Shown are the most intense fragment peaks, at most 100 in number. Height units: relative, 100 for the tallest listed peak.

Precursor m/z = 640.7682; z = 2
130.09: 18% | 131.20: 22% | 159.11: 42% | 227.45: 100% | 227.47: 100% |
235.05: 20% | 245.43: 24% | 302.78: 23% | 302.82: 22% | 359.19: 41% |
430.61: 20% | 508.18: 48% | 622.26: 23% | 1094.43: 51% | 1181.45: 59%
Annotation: 1181.45 -> y10; 1094.43 -> y9; 508.18 -> y4; 159.11 -> a2; 359.19 -> y3; 130.09 -> y1-NH3
Assignment: VSDGDWIC(mmts)PDK 0.90
Modifications: methylthio (MMTS) blocking on C8
Formula: C54H81N13O19S2
Precursor error: +0.4 ppm
Share of listed intensity explained: 42%
Protein match: Zinc finger Ran-binding domain-containing protein 2 (ZRANB2, O95218)
Location: 8-18
Organism: Homo sapiens
Residues the ladder does not order: D3-I7, P9-K11

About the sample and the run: The origin of the sample is Homo sapiens. Conditions of this sample: strain: HEK293T; material: whole-cell lysate; extract: none (whole-cell digest); pool: Control-PEROXO and HA-PEROXO cells combined, high pH fractionated. Peptides were produced with trypsin as the protease. Analysis was carried out on Q Exactive HF-X.